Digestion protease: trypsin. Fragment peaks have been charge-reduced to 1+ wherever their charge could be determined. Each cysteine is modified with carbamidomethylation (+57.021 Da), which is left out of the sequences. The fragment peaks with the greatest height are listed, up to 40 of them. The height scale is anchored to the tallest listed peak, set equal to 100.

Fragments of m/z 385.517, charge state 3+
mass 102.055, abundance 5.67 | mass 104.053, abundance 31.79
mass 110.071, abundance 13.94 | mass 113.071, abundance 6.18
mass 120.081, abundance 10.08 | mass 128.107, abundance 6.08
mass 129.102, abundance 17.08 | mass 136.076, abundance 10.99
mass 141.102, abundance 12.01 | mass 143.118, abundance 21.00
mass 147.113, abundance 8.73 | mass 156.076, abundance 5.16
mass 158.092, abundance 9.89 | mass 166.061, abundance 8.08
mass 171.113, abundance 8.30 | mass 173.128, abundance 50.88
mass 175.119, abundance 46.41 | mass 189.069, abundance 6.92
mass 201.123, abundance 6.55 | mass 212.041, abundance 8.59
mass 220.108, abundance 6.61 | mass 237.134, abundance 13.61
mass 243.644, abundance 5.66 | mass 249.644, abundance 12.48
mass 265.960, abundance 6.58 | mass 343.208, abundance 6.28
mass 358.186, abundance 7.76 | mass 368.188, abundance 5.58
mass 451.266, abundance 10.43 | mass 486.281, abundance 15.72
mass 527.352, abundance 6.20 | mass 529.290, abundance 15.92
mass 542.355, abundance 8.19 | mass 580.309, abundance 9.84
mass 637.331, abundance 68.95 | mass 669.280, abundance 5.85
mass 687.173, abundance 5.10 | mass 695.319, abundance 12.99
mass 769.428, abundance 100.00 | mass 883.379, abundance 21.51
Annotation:
147.113: y1
695.319: y5
883.379: y7
129.102: y1-H2O
102.055: immonium E
104.053: immonium M
Suggested sequence: TGLGMMECKK
Confidence: probable, 90%
Modifications: only the fixed ones
Molecular formula: C46H83N13O15S3